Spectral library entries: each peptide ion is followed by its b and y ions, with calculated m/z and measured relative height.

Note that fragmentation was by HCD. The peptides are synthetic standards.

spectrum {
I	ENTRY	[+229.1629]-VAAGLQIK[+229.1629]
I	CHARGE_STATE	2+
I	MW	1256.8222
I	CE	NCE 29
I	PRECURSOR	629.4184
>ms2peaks
329.24/74(b1)  376.28/50(y1)  400.28/40(b2)  471.31/37(b3)  489.36/28(y2)
528.33/18(b4)  617.42/33(y3)  641.42/22(b5)  730.50/15(y4)  769.48/36(b6)
787.52/50(y5)  858.56/41(y6)  882.56/29(b7)  929.60/100(y7)
}

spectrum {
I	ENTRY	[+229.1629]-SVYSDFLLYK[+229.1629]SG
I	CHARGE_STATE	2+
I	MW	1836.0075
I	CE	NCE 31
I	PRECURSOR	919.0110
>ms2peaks
317.20/31(b1)  416.27/39(b2)  520.33/34(y3)  579.33/31(b3)  666.37/13(b4)
683.39/54(y4)  781.39/89(b5)  796.48/41(y5)  837.98/100(b10²⁺)  881.49/36(b11²⁺)
909.56/27(y6)  928.46/43(b6)  1041.55/54(b7)  1056.63/61(y7)  1154.63/50(b8)
1171.66/14(y8)  1258.69/30(y9)  1317.69/23(b9)  1421.75/38(y10)  1520.82/19(y11)
}

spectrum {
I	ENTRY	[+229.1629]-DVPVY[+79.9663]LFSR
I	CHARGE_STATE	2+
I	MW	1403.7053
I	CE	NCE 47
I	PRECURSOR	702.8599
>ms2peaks
175.12/31(y1)  262.15/15(y2)  345.20/100(b1)  409.22/7(y3)  444.27/47(b2)
522.30/5(y4)  541.32/13(b3)  640.39/30(b4)  765.33/3(y5)  864.40/2(y6)
883.42/5(b5)  961.45/7(y7)  996.50/1(b6)  1060.52/6(y8)
}

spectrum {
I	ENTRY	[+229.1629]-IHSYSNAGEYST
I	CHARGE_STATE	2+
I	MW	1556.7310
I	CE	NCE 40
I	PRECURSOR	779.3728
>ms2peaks
120.07/15(y1)  207.10/23(y2)  343.25/79(b1)  466.25/100(b6²⁺)  480.31/99(b2)
501.76/67(b7²⁺)  530.27/35(b8²⁺)  567.35/93(b3)  730.41/44(b4)  817.44/26(b5)
931.48/41(b6)  1002.52/14(b7)  1059.54/20(b8)  1188.58/8(b9)
}

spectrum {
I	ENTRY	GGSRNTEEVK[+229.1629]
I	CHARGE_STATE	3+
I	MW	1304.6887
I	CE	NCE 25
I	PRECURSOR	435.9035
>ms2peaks
115.05/1(b2)  238.18/8(y2²⁺)  287.14/4(b6²⁺)  351.66/8(b7²⁺)  358.18/2(b4)
376.28/100(y1)  416.18/6(b8²⁺)  472.23/6(b5)  475.34/49(y2)  552.81/1(y7²⁺)
573.27/12(b6)  596.33/4(y8²⁺)  604.39/44(y3)  702.32/23(b7)  733.43/2(y4)
831.36/32(b8)
}

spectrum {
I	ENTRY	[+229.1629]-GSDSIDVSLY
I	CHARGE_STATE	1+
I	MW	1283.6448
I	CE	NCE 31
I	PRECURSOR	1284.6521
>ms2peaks
287.19/3(b1)  374.22/2(b2)  489.25/31(b3)  576.28/17(b4)  689.37/11(b5)
804.39/100(b6)  903.46/30(b7)  990.49/34(b8)  1103.58/14(b9)
}

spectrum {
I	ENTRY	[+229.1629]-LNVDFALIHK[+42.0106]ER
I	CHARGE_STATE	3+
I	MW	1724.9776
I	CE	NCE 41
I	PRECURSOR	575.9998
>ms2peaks
175.12/21(y1)  304.16/9(y2)  306.17/31(y4²⁺)  343.25/12(b1)  362.71/3(y5²⁺)
457.30/34(b2)  474.27/29(y3)  556.37/18(b3)  611.33/57(y4)  671.39/100(b4)
724.41/29(y5)  818.46/32(b5)  837.49/14(y6)  889.50/29(b6)  908.53/6(y7)
1002.58/6(b7)  1055.60/2(y8)  1170.63/1(y9)
}

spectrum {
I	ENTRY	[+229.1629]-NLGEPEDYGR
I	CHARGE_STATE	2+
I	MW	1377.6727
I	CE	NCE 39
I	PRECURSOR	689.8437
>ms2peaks
175.12/28(y1)  232.14/4(y2)  344.21/33(b1)  395.20/100(y3)  457.30/13(b2)
510.23/14(y4)  514.32/16(b3)  643.36/45(b4)  736.33/27(y6)  740.41/3(b5)
869.46/7(b6)  922.39/11(y8)  984.48/30(b7)  1035.47/8(y9)  1147.55/2(b8)
1204.57/4(b9)
}

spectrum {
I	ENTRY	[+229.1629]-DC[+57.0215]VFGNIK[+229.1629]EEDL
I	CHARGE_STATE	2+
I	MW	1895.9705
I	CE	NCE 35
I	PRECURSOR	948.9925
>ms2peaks
345.20/85(b1)  505.23/52(b2)  604.30/48(b3)  696.89/42(b8²⁺)  751.36/33(b4)
761.41/35(b9²⁺)  808.39/15(b5)  825.93/29(b10²⁺)  862.47/41(y5)  883.45/100(b11²⁺)
922.43/36(b6)  975.56/10(y6)  1035.51/21(b7)  1146.62/37(y8)  1293.69/40(y9)
1552.79/11(y11)
}

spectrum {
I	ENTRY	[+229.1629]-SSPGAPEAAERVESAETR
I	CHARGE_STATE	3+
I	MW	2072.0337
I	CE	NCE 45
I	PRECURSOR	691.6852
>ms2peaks
175.12/100(y1)  276.17/64(y2)  317.20/37(b1)  404.23/48(b2)  474.25/14(y8²⁺)
476.25/7(y4)  558.31/62(b4)  563.28/33(y5)  574.29/2(y10²⁺)  609.81/15(y11²⁺)
629.35/92(b5)  641.83/5(b11²⁺)  691.37/6(b12²⁺)  692.32/24(y6)  722.85/6(y13²⁺)
755.89/5(b13²⁺)  786.88/4(y15²⁺)  791.39/31(y7)  799.40/6(b14²⁺)  835.41/16(y16²⁺)
855.44/21(b7)  878.93/5(y17²⁺)  899.44/5(b16²⁺)  926.48/9(b8)  949.97/3(b17²⁺)
997.52/5(b9)  1126.56/6(b10)
}

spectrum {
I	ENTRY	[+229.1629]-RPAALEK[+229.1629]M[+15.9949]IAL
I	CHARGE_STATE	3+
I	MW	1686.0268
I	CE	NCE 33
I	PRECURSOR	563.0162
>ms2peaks
132.10/64(y1)  193.64/31(b1²⁺)  203.14/100(y2)  277.68/11(b3²⁺)  313.20/25(b4²⁺)
316.22/8(y3)  369.74/31(b5²⁺)  386.27/56(b1)  434.27/94(b6²⁺)  483.32/11(b2)
612.90/64(b7²⁺)  625.40/17(b4)  686.41/42(b8²⁺)  742.95/17(b9²⁺)  778.47/17(b10²⁺)
820.52/14(y5)  867.52/19(b6)  949.56/8(y6)
}

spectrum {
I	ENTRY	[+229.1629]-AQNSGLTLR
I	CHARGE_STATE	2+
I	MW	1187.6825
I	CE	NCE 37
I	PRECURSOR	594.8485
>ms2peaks
175.12/100(y1)  288.20/10(y2)  301.21/36(b1)  389.25/8(y3)  429.27/26(b2)
502.33/3(y4)  543.31/24(b3)  559.36/13(y5)  630.34/22(b4)  646.39/15(y6)
687.36/94(b5)  760.43/19(y7)  800.45/59(b6)  888.49/29(y8)  901.49/44(b7)
}

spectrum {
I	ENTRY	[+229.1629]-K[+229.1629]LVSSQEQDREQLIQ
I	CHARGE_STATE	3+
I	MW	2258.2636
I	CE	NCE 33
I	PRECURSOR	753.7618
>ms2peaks
147.08/100(y1)  260.16/47(y2)  294.22/24(b1²⁺)  350.76/50(b2²⁺)  373.24/3(y3)
400.29/100(b3²⁺)  443.81/37(b4²⁺)  487.33/24(b5²⁺)  551.36/34(b6²⁺)  587.43/8(b1)
615.88/45(b7²⁺)  630.35/37(y5)  679.91/21(b8²⁺)  700.51/5(b2)  737.42/53(b9²⁺)
786.45/26(y6)  799.58/5(b3)  815.47/5(b10²⁺)  879.99/8(b11²⁺)  901.47/5(y7)
944.02/63(b12²⁺)  1000.56/97(b13²⁺)  1029.53/11(y8)  1057.10/47(b14²⁺)  1158.57/8(y9)
1230.75/3(b7)  1286.63/5(y10)  1373.67/5(y11)  1460.70/11(y12)  1559.77/3(y13)
}